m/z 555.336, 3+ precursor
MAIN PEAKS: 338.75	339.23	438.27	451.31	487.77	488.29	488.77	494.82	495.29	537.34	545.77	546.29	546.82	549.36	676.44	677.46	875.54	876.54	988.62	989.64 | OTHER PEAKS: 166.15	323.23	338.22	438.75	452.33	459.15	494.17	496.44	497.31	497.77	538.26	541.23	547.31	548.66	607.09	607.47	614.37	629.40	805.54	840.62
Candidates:
#1 [iTRAQ8plex]-TLVEAGLPQK[iTRAQ8plex] | fairly high, 95%
Modifications: an iTRAQ 8-plex tag on the N-terminus and an iTRAQ 8-plex tag on K10 | Explained intensity: 54% | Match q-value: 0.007 | Observed mass: 1662.986 Da | Order not fixed by the main ion series: T1-E4, A5-G6, P8-Q9
Fragment annotation:
y3(2+): 338.75
b6(2+): 438.27
y1: 451.31
y1+i: 452.33
y6(2+): 459.15
b7(2+): 494.82
prec-H2O(3+): 549.36
b9(2+): 607.47
y3: 676.44
y3+i: 677.46
b6: 875.54
b6+i: 876.54
b7: 988.62
b7+i: 989.64

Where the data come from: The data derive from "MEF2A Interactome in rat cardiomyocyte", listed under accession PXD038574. Species: Rattus norvegicus. Conditions of this sample: strain: Sprague Dawley; material: primary neonatal cardiomyocytes; treatment: anti-Flag immunoprecipitation; medium: DMEM/F12 with 10% fetal bovine serum; mixed conditions: 3 Flag-MEF2A transfected and 3 non-transfected control IPs. Digestion protease: trypsin. Note that the data were acquired on Orbitrap Fusion with CID fragmentation. Low-resolution MS/MS; allow 0.5 m/z on fragment masses.